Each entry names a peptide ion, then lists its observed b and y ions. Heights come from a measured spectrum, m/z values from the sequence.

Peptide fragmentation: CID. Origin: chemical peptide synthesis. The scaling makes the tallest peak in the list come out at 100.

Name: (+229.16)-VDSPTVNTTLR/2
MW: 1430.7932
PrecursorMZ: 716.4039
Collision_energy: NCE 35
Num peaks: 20
288.203 2 y2
302.674 1 y5(2+)
329.239 12 b1
389.251 2 y3
444.266 88 b2
490.298 4 y4
531.298 18 b3
604.341 4 y5
628.350 2 b4
703.410 3 y6
729.398 9 b5
804.457 2 y7
828.466 12 b6
901.510 21 y8
942.509 8 b7
988.542 100 y9
1043.557 4 b8
1103.569 28 y10
1144.605 4 b9
1257.689 9 b10

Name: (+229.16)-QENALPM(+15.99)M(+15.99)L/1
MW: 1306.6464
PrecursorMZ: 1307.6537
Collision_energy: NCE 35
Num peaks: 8
487.271 4 b2
523.225 3 y4
601.314 13 b3
672.351 25 b4
785.435 100 b5
882.488 1 b6
1029.524 4 b7
1176.559 4 b8

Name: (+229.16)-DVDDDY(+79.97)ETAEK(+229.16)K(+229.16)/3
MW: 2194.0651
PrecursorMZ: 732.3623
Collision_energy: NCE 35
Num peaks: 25
345.197 31 b1
367.270 35 y2(2+)
376.276 23 y1
431.792 20 y3(2+)
444.266 14 b2
467.310 11 y4(2+)
517.834 36 y5(2+)
559.292 68 b3
582.355 8 y6(2+)
674.319 53 b4
703.870 61 y7(2+)
761.384 62 y8(2+)
789.346 55 b5
818.897 100 y9(2+)
862.576 7 y3
876.411 40 y10(2+)
910.406 28 b11(2+)
925.945 41 y11(2+)
933.613 6 y4
1032.376 6 b6
1034.661 3 y5
1161.419 14 b7
1163.704 1 y6
1333.503 1 b9
1462.546 8 b10

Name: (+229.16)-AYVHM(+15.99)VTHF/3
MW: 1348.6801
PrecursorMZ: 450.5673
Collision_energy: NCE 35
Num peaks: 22
166.086 38 y1
202.600 1 y3(2+)
301.207 3 b1
303.145 16 y2
325.652 5 y5(2+)
350.703 84 b4(2+)
394.181 37 y6(2+)
404.193 16 y3
424.220 46 b5(2+)
443.716 5 y7(2+)
464.271 16 b2
473.755 24 b6(2+)
503.261 23 y4
524.278 41 b7(2+)
525.247 6 y8(2+)
563.339 76 b3
592.808 100 b8(2+)
650.297 41 y5
700.398 6 b4
787.356 3 y6
946.502 3 b6
1047.549 4 b7

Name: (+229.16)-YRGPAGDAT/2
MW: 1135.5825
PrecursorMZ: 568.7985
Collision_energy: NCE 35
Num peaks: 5
393.234 1 b1
473.751 100 b7(2+)
509.269 11 b8(2+)
531.241 1 y6
549.335 2 b2

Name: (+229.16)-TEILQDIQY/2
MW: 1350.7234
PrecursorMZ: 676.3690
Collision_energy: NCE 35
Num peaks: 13
310.140 39 y2
423.224 2 y3
460.260 4 b2
538.251 8 y4
573.345 19 b3
666.309 6 y5
686.429 21 b4
779.393 7 y6
814.487 32 b5
892.477 1 y7
929.514 52 b6
1042.598 100 b7
1170.657 4 b8

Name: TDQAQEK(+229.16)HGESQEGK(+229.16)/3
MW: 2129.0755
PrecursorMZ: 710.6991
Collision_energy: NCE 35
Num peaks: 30
345.140 1 b3
376.276 7 y1
416.178 7 b4
433.297 41 y2
453.740 6 y6(2+)
482.251 3 y7(2+)
515.772 7 b7(2+)
544.236 7 b5
550.780 21 y8(2+)
562.340 30 y3
584.301 43 b8(2+)
612.812 27 b9(2+)
673.279 9 b6
677.333 100 b10(2+)
690.398 21 y4
720.849 6 b11(2+)
729.409 40 y9(2+)
777.430 41 y5
784.879 26 b12(2+)
793.931 27 y10(2+)
849.400 30 b13(2+)
857.960 13 y11(2+)
877.911 3 b14(2+)
893.478 17 y12(2+)
906.473 16 y6
957.508 3 y13(2+)
963.494 53 y7
1030.537 13 b7
1100.553 11 y8
1167.596 3 b8

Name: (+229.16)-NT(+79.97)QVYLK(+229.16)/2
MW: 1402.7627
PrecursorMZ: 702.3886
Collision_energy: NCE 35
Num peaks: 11
344.213 1 b1
376.276 8 y1
489.360 4 y2
525.227 2 b2
652.423 11 y3
653.286 100 b3
751.492 3 y4
752.354 4 b4
879.550 13 y5
915.417 6 b5
1028.502 2 b6

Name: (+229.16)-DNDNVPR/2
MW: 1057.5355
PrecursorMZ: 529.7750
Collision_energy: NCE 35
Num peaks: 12
175.119 5 y1
272.172 12 y2
345.197 15 b1
371.240 4 y3
459.240 4 b2
485.283 96 y4
574.267 100 b3
600.310 2 y5
688.310 11 b4
714.353 14 y6
787.378 29 b5
884.431 4 b6

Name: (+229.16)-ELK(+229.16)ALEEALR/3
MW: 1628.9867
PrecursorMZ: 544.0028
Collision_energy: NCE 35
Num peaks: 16
175.119 11 y1
359.240 27 y3
401.227 3 y7(2+)
415.281 12 b3(2+)
450.800 16 b4(2+)
472.297 3 b2
488.283 14 y4
507.342 24 b5(2+)
571.863 41 b6(2+)
579.856 8 y8(2+)
617.325 6 y5
636.384 100 b7(2+)
671.903 51 b8(2+)
728.445 53 b9(2+)
730.409 6 y6
801.446 5 y7

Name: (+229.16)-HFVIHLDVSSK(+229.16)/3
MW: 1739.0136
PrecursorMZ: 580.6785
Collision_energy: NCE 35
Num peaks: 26
307.187 2 b3(2+)
363.729 2 b4(2+)
367.229 4 b1
376.276 19 y1
382.721 14 y5(2+)
432.258 81 b5(2+)
439.263 1 y6(2+)
463.308 34 y2
488.800 33 b6(2+)
507.793 24 y7(2+)
514.298 8 b2
546.314 100 b7(2+)
550.340 86 y3
564.335 8 y8(2+)
595.848 60 b8(2+)
613.366 29 b3
639.364 11 b9(2+)
649.408 41 y4
682.880 6 b10(2+)
687.403 2 y10(2+)
726.450 73 b4
764.435 92 y5
863.509 8 b5
877.519 33 y6
976.593 5 b6
1014.578 2 y7

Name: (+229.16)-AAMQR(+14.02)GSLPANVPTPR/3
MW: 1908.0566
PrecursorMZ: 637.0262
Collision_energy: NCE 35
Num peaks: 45
175.119 4 y1
235.640 2 y4(2+)
272.172 6 y2
285.174 2 y5(2+)
301.207 8 b1
342.195 2 y6(2+)
372.244 9 b2
373.219 7 y3
377.714 6 y7(2+)
401.234 15 b5(2+)
426.240 6 y8(2+)
429.745 6 b6(2+)
470.272 42 y4
473.261 16 b7(2+)
482.782 1 y9(2+)
503.285 16 b3
526.298 4 y10(2+)
529.803 18 b8(2+)
554.809 1 y11(2+)
569.341 9 y5
578.329 8 b9(2+)
613.847 21 b10(2+)
631.344 17 b4
639.867 2 y12(2+)
670.869 94 b11(2+)
683.383 12 y6
703.897 6 y13(2+)
720.403 100 b12(2+)
754.421 10 y7
768.930 6 b13(2+)
769.417 11 y14(2+)
801.460 50 b5
804.936 100 y15(2+)
819.453 50 b14(2+)
851.473 53 y8
858.482 7 b6
867.980 47 b15(2+)
945.514 2 b7
964.557 4 y9
1051.589 3 y10
1058.598 10 b8
1108.611 12 y11
1226.688 1 b10
1340.731 2 b11
1439.799 2 b12

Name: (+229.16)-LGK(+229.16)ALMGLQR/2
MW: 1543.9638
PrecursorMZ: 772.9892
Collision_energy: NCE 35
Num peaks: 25
303.178 7 y2
343.254 59 b1
359.207 18 y6(2+)
400.276 61 b2
416.262 17 y3
471.331 31 b5(2+)
473.283 45 y4
536.851 31 b6(2+)
565.362 33 b7(2+)
573.355 7 y8(2+)
601.866 79 y9(2+)
604.324 28 y5
621.904 44 b8(2+)
685.933 100 b9(2+)
717.408 26 y6
757.534 69 b3
788.445 31 y7
828.571 38 b4
941.655 34 b5
1072.695 41 b6
1129.717 17 b7
1145.703 9 y8
1202.724 74 y9
1242.801 15 b8
1370.859 75 b9